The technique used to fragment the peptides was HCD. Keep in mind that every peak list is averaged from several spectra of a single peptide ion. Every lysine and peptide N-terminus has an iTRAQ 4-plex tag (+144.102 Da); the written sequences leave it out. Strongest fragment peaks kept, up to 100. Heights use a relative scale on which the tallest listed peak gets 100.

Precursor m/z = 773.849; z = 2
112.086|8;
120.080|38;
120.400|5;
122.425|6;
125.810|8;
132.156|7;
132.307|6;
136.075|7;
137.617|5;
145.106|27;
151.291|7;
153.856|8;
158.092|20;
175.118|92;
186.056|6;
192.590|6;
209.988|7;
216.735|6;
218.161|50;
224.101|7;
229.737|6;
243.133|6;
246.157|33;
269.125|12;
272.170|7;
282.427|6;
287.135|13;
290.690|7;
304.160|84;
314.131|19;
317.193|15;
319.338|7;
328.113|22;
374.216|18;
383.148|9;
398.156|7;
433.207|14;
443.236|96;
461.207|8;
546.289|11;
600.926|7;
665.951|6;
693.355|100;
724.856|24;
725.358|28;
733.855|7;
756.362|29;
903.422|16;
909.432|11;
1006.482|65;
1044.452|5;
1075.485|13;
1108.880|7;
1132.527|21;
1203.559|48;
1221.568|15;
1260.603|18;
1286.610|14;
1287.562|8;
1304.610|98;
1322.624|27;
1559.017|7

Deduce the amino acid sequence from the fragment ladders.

Converting the precursor at m/z 773.849 (2+) to neutral mass gives 1545.683 Da.

y fragments, read from the C-terminus, starting with one water and one proton (19.018):
y1 175.118: +156.100 = R
y2 304.160: +129.042 = E
y3 433.207: +129.047 = E
y4 546.289: +113.082 = L/I
y5 693.355: +147.066 = F
y7 909.432: +216.077 = a gap consistent with C + L/I, or D + T, or E + S
y8 1006.482: +97.050 = P
From the last y ion to the whole peptide (MH+): 540.21 = a gap, left open

b series, read from the N-terminus, starting from a proton (1.007):
b1 246.157: +245.150 = T with the terminal +144.10
b2 317.193: +71.036 = A
b3 374.216: +57.023 = G

Between the cleavages of b 374.216 and y 1006.482, by the precursor mass: 167.00 = S(+79.97)

From these steps alone: TAGS[Phospho]P<216.077>FLEER. L is written for L/I.

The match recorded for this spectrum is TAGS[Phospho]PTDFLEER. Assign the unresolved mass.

TD accounts for the 216.077 gap (calc. 216.075).
The whole peptide comes to 1545.683 Da, against 1545.683 measured.

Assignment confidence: very high
Ions assigned: 112.086 (imm R-NH3) | 120.080 (imm F) | 145.106 (cleaved tag) | 158.092 (y1-NH3+) | 175.118 (y1+) | 218.161 (a1+) | 243.133 (LE internal) | 246.157 (b1+) | 287.135 (y2-NH3+) | 304.160 (y2+) | 314.131 (PTD internal) | 317.193 (b2+) | 374.216 (b3+) | 433.207 (y3+) | 443.236 (b4-H3PO4+) | 461.207 (PTDF internal) | 546.289 (y4+) | 693.355 (y5+) | 724.856 (precursor-H3PO4++) | 725.358 (precursor-H3PO4++ M+1) | 756.362 (b7-H3PO4+) | 903.422 (b8-H3PO4+) | 909.432 (y7+) | 1006.482 (y8+) | 1132.527 (y10-H3PO4+) | 1203.559 (y11-H3PO4+)